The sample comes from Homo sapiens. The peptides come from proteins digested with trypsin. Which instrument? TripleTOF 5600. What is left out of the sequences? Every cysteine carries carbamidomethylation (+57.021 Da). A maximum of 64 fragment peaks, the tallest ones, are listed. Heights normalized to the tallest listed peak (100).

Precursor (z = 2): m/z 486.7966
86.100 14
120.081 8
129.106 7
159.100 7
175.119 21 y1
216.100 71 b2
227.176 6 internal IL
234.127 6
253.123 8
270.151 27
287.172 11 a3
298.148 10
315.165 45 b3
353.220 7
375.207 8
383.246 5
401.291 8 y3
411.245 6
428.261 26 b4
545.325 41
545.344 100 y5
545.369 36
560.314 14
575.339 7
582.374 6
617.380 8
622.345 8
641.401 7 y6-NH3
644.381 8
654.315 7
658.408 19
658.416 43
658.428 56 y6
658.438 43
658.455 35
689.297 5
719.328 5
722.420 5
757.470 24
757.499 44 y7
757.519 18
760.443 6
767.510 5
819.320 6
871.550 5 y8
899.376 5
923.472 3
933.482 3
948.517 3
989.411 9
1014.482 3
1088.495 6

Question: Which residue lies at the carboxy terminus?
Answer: Arginine, symbol R.

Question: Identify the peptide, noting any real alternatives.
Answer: TNVLGSILR
Conf.: firm, 99%
Lower-ranked matches: none

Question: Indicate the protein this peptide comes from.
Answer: Asparaginyl-tRNA synthetase (NARS2, Q96I59), residues 149 to 157.

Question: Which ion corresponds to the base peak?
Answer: What appears at m/z 545.344 is y5, namely the last 5 residues (GSILR), charge 1+.

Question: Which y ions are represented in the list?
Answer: y1, y3, y5, y6, y7 and y8.